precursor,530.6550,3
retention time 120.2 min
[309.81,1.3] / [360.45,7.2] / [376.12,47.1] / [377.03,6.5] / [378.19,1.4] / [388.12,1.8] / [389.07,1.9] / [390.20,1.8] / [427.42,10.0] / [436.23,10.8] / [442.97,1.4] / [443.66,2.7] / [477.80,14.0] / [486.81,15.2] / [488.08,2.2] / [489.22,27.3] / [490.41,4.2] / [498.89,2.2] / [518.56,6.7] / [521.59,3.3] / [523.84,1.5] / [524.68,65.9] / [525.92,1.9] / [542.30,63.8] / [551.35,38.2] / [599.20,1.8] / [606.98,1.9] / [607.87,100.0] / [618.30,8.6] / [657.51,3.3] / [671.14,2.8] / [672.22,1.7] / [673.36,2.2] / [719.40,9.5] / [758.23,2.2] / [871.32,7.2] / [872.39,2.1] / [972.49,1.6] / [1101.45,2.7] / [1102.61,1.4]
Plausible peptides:
#1 [TMT6plex]-QLGETLTELK[TMT6plex], 0.99
Share of listed intensity explained: 90%; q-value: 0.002; Order taken from the database: Q1-T5
Matched peaks: 607.87 [b9 2+], 524.68 [precursor-H2O 3+], 542.30 [b8-H2O 2+], 376.12 [y1], 551.35 [b8 2+], 489.22 [y2], 486.81 [b7 2+], 477.80 [b7-H2O 2+], 436.23 [b6 2+], 427.42 [b6-H2O 2+], 719.40 [y4], 618.30 [y3], 871.32 [b6], 377.03 [y1 13C], 490.41 [y2 13C], 1101.45 [b8], 758.23 [b5], 872.39 [b6 13C], 972.49 [b7], 1102.61 [b8 13C]

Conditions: The study's record names Homo sapiens and Mus musculus. Sample details: material: hippocampus; tmt channels: Ubqln2 knockout and wild type littermates mixed; method: TMT10-plex SPS-MS3, Orbitrap Fusion; fraction: 7. Digestion protease: trypsin. Ion dissociation was performed by CID. Fragment masses are of low resolution, good to about 0.5 m/z.